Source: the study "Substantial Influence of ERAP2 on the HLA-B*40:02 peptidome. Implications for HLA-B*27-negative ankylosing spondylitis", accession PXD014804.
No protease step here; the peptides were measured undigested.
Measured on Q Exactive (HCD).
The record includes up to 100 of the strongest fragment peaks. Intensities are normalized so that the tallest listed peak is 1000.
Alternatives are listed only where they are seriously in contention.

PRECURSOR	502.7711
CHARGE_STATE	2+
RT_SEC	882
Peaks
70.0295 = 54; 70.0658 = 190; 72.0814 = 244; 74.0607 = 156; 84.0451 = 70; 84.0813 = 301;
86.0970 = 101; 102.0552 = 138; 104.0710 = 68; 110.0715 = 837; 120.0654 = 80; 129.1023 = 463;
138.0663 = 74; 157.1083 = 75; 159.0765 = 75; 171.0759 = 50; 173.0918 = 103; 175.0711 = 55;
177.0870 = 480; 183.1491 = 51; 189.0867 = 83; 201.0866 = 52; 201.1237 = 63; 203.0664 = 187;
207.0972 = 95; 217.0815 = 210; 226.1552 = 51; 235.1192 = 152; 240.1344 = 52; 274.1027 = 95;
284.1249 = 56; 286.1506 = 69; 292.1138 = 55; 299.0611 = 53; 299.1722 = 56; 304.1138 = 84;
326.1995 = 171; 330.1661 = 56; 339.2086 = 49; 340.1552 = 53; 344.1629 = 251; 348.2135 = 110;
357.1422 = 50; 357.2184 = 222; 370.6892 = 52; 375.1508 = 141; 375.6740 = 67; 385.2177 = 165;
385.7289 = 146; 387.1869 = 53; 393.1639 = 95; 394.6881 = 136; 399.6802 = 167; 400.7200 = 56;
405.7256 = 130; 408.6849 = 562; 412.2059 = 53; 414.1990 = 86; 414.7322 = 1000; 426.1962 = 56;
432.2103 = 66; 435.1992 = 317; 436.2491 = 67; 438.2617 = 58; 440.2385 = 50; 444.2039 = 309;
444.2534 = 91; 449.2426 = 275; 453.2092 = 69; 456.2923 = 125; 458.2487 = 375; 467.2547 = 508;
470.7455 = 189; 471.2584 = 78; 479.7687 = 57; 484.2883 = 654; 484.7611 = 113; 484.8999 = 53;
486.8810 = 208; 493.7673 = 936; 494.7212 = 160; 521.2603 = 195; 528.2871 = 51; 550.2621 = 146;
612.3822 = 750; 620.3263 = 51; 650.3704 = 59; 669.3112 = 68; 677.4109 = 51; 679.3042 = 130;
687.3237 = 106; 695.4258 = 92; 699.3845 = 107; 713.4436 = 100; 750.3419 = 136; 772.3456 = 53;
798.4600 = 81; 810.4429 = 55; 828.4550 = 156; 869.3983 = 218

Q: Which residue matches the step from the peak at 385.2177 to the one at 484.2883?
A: With a residue mass of 99.0684, valine (V) matches the gap of 99.0706.

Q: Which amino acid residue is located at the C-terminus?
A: The residue is alanine (A).

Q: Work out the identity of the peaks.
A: 177.09: y2 | 292.11: y3 | 393.16: y4 | 521.26: y5 | 620.33: y6 | 286.15: b2 | 385.22: b3 | 484.29: b4 | 612.38: b5 | 357.22: b6++ | 828.46: b7 | 414.73: b7++ | 458.25: b8++ | 159.08: y2-H2O | 274.10: y3-H2O | 375.15: y4-H2O | 695.43: b6-H2O | 348.21: b6-H2O++ | 810.44: b7-H2O | 405.73: b7-H2O++ | 449.24: b8-H2O++ | 456.29: a4 | 493.77: parent-H2O++ | 175.07: int DS-CO | 189.09: int TD-CO | 203.07: int DS | 217.08: int TD | 304.11: int TDS | 432.21: int KTDS | 72.08: immonium V | 74.06: immonium T | 84.05: immonium E-H2O | 84.08: immonium K-NH3 | 102.06: immonium E

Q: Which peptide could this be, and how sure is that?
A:
1. REVVKTDSA | 0.99

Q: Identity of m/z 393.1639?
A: The m/z 393.1639 peak is y4, meaning the last 4 residues (TDSA), charge 1+.